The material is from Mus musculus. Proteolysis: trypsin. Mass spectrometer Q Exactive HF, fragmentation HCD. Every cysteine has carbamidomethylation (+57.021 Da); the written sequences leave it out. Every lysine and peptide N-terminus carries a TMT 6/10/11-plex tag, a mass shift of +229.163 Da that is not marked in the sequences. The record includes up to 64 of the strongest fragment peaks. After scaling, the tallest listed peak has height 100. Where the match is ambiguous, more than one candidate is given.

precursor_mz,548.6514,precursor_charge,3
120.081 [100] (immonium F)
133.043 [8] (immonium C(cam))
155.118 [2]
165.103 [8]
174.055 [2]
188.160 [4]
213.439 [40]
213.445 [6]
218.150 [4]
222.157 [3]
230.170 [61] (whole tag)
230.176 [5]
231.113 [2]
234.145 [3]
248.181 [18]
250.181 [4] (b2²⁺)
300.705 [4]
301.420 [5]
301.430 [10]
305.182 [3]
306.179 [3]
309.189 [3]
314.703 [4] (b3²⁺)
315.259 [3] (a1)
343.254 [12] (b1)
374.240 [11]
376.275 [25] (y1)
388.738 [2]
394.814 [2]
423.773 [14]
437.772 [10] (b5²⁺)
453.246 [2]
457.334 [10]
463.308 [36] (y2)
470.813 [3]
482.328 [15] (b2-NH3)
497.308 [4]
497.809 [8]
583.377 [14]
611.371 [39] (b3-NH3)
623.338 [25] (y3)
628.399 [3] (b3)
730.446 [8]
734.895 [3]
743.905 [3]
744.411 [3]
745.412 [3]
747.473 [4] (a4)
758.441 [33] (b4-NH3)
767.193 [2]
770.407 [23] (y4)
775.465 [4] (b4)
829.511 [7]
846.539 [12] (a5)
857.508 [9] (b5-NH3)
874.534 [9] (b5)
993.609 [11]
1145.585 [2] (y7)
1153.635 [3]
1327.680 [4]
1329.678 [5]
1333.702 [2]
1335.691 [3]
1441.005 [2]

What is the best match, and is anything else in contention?
LREFVFCSK [0.99]

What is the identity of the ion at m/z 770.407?
m/z 770.407 is assigned as y4, that is, the last 4 residues (FCSK), charge 1+.

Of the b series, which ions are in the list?
b1, b2, b3, b4 and b5.